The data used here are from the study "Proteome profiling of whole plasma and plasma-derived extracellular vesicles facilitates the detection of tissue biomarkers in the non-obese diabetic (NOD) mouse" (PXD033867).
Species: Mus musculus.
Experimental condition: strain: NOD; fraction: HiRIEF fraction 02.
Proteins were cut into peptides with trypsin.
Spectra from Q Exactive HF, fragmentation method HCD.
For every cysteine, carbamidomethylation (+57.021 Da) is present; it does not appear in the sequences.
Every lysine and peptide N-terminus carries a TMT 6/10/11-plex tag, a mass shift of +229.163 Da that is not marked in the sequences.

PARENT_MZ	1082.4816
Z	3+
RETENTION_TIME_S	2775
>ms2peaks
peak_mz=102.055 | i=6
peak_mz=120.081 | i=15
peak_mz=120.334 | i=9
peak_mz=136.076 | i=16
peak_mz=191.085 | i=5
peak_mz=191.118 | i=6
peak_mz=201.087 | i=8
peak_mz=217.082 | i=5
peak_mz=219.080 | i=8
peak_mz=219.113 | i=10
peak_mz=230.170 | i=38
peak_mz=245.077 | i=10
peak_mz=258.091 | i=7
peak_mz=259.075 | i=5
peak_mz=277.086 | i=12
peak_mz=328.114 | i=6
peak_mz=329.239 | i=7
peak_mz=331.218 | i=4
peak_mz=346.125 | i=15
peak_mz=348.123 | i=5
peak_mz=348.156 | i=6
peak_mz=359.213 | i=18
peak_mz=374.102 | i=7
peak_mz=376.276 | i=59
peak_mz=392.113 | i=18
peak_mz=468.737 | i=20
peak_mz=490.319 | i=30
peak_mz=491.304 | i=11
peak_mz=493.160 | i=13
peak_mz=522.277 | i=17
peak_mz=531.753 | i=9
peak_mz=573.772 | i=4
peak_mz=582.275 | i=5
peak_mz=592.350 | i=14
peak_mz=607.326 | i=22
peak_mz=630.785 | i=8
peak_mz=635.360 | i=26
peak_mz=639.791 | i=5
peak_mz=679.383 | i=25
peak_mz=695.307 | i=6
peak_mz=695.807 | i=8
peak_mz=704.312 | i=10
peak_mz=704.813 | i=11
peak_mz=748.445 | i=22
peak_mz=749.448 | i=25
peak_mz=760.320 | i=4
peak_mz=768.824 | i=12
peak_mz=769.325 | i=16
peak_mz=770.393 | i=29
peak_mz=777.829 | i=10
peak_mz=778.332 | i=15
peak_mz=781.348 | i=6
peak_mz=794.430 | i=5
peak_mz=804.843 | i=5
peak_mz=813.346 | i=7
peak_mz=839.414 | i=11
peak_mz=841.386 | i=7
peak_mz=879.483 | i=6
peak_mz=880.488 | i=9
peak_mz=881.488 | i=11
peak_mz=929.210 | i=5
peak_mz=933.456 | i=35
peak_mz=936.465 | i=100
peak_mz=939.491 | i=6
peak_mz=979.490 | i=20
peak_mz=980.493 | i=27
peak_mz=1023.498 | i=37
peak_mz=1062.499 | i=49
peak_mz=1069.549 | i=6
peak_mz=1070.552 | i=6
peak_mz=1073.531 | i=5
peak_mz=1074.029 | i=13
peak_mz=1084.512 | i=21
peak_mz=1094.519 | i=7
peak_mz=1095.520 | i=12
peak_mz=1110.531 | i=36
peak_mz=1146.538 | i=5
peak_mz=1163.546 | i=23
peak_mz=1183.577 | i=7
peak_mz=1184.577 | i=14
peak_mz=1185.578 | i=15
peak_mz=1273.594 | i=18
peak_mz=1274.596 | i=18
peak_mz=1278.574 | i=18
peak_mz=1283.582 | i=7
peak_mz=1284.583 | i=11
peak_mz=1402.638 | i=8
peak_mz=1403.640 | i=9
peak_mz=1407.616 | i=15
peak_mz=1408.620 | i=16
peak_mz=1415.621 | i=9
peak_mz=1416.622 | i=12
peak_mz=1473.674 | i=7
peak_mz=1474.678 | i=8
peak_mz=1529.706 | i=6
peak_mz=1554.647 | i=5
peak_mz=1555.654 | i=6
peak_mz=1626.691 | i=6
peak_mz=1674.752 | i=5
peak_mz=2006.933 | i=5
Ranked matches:
1. VYDYYETDEM[+15.9949]AFAEYSSPCSTDK, probability 0.99
Molecular formula: C137[13C]8H207N27[15N]2O51S2; Calculated monoisotopic mass: 3244.4146 Da; Error: +2.6 ppm; Share of listed intensity explained: 60%; Backbone bonds with an ion: 20 of 22; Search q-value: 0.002; Protein: Murinoglobulin-1 (Mug1, P28665); Location: 1451-1473; Species: Mus musculus; Order not fixed by the main ion series: Y2-D3, A11-F12
Fragment matches: E immonium 102.055, F immonium 120.081, Y immonium 136.076, internal M[+15.9949]A-CO 191.085, internal AF-CO 191.118, internal AE 201.087, internal TD 217.082, internal M[+15.9949]A 219.080, internal AF 219.113, whole tag 230.170, internal DE 245.077, internal PC 258.091, internal EM[+15.9949]-H2O 259.075, internal EM[+15.9949] 277.086, internal ETD-H2O 328.114, b_1 329.239, internal ETD 346.125, internal EM[+15.9949]A 348.123, internal FAE 348.156, internal DEM[+15.9949]-H2O 374.102, y_1 376.276, internal DEM[+15.9949] 392.113, y_6++ 468.737, y_2 491.304, internal TDEM[+15.9949] 493.160, y_3 592.350, b_3 607.326, y_4 679.383, b_4 770.393, y_5 839.414, b_5 933.456, y_6 936.465, y_7 1023.498, b_6 1062.499, y_8 1110.531, b_7 1163.546, y_9 1273.594, y_9 13C 1274.596, b_8 1278.574, y_10 1402.638, y_10 13C 1403.640, b_9 1407.616, b_9 13C 1408.620, y_11 1473.674, y_11 13C 1474.678, b_10 1554.647, b_10 13C 1555.654, y_13-NH3 1674.752